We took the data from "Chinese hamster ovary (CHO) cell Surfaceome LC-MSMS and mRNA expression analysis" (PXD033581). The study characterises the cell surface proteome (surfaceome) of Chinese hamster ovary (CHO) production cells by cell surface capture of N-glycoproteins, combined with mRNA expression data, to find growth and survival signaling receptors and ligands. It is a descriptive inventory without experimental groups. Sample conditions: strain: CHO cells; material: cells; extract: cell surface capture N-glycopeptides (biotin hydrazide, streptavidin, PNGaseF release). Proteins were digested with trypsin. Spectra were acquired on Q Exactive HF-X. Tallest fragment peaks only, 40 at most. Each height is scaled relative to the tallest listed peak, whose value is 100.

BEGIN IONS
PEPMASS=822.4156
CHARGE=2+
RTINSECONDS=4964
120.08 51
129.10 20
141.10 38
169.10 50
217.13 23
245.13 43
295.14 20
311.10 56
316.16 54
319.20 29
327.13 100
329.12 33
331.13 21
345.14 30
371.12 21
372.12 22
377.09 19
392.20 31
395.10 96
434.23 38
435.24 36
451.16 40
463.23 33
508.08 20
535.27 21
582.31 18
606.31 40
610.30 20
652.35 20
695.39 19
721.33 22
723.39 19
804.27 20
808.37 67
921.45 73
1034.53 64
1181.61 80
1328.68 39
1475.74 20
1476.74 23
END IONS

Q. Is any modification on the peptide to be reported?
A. Yes; deamidation on N9.

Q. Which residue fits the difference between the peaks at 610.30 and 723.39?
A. The spacing comes out at 113.09. That corresponds to leucine or isoleucine (L/I), residue mass 113.08.

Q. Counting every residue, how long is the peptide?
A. Peptide length = 15 residues.

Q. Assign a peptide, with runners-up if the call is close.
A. APFFFLLSN[+0.9840]ATDATK (confidence 99%)

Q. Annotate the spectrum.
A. imm F = 120.08 | y1-H2O = 129.10 | a2 = 141.10 | b2 = 169.10 | int(PF-CO) = 217.13 | int(PF) = 245.13 | int(FF) = 295.14 | b3 = 316.16 | y3 = 319.20 | int(PFF) = 392.20 | y4 = 434.23 | a4 = 435.24 | b4 = 463.23 | y5 = 535.27 | y11-H2O^2+ = 582.31 | y6 = 606.31 | b5 = 610.30 | int(PFFFL) = 652.35 | a6 = 695.39 | y7 = 721.33 | b6 = 723.39 | y8 = 808.37 | y9 = 921.45 | y10 = 1034.53 | y11 = 1181.61 | y12 = 1328.68 | y13 = 1475.74 | y13 iso1 = 1476.74

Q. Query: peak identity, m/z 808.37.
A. Ion: y8. m/z: 808.37. Corresponds to the last 8 residues (SNATDATK), charge 1+.

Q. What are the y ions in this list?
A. y3, y4, y5, y6, y7, y8, y9, y10, y11, y12 and y13.

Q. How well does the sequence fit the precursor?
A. We calculate m/z 822.4194, so the error is -4.6 ppm.